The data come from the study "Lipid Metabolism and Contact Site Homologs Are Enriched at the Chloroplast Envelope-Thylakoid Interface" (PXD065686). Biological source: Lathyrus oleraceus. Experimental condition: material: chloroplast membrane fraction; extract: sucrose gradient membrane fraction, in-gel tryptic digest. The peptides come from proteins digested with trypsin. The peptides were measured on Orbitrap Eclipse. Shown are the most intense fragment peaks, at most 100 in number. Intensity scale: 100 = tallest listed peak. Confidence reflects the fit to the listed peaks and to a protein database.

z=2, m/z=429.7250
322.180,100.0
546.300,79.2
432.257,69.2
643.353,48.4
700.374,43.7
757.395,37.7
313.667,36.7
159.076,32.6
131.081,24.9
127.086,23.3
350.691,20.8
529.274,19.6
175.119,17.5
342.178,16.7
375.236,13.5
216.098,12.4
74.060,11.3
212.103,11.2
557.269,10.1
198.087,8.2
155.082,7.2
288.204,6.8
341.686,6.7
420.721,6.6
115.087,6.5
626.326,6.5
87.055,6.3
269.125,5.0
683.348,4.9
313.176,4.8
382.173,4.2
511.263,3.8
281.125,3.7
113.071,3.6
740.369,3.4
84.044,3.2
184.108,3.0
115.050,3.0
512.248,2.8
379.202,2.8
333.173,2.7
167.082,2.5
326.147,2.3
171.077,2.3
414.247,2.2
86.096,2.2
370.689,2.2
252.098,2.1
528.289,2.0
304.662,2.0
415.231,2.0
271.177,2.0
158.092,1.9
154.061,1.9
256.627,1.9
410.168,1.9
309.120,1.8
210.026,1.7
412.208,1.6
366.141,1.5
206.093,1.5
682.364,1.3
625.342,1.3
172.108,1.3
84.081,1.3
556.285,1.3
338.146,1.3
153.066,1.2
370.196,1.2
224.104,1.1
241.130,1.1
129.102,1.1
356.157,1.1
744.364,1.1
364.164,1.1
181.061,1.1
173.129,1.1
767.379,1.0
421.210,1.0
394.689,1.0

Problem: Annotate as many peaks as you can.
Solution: 175.119: y1; 288.204: y2; 375.236: y3; 432.257: y4; 546.300: y5; 643.353: y6; 322.180: y6 2+; 700.374: y7; 350.691: y7 2+; 757.395: y8; 379.202: y8 2+; 159.076: b2; 216.098: b3; 158.092: y1-NH3; 271.177: y2-NH3; 414.247: y4-H2O; 415.231: y4-NH3; 528.289: y5-H2O; 529.274: y5-NH3; 625.342: y6-H2O; 626.326: y6-NH3; 313.176: y6-H2O 2+; 313.667: y6-NH3 2+; 682.364: y7-H2O; 683.348: y7-NH3; 341.686: y7-H2O 2+; 342.178: y7-NH3 2+; 740.369: y8-NH3; 370.196: y8-H2O 2+; 370.689: y8-NH3 2+; 198.087: b3-H2O; 410.168: b5-NH3; 74.060: a1; 131.081: a2; 420.721: precursor-H2O 2+; 421.210: precursor-NH3 2+; 115.050: GG internal; 127.086: GP-CO internal; 155.082: GP internal; 184.108: PN-CO internal; 212.103: PN internal; 269.125: GPN internal; 326.147: GGPN internal; 356.157: PNGS internal; 86.096: imm. L/I; 87.055: imm. N

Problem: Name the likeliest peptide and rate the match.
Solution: TGGPNGSIR, probability 99%